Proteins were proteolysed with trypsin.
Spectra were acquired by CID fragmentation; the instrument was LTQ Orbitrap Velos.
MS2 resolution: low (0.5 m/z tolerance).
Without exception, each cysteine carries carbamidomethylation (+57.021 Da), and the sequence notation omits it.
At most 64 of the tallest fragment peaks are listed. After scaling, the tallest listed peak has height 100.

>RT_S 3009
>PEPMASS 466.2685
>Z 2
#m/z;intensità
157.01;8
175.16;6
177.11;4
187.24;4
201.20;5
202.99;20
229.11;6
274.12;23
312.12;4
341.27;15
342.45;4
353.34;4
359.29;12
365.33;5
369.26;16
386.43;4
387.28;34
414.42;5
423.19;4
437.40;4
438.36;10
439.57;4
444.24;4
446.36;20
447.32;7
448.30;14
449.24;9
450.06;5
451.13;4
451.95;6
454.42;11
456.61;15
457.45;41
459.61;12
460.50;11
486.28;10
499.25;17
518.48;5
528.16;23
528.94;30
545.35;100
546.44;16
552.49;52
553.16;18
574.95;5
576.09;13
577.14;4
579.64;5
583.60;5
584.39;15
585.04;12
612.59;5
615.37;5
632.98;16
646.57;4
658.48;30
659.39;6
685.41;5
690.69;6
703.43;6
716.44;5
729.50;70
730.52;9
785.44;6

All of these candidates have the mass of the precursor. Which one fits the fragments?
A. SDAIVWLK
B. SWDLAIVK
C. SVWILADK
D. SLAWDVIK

A
Ion matches (b and y): 11 for A, 5 for B, 5 for C and 4 for D.

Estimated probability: 0.99
Ion assignments: 446.36 is y3, 545.35 is y4, 658.48 is y5, 729.50 is y6, 365.33 is y6^2, 202.99 is b2, 274.12 is b3, 387.28 is b4, 486.28 is b5, 785.44 is b7, 369.26 is b4-18, 175.16 is a2, 457.45 is precursor-18^2, 447.32 is y3 isotope, 546.44 is y4 isotope, 659.39 is y5 isotope, 730.52 is y6 isotope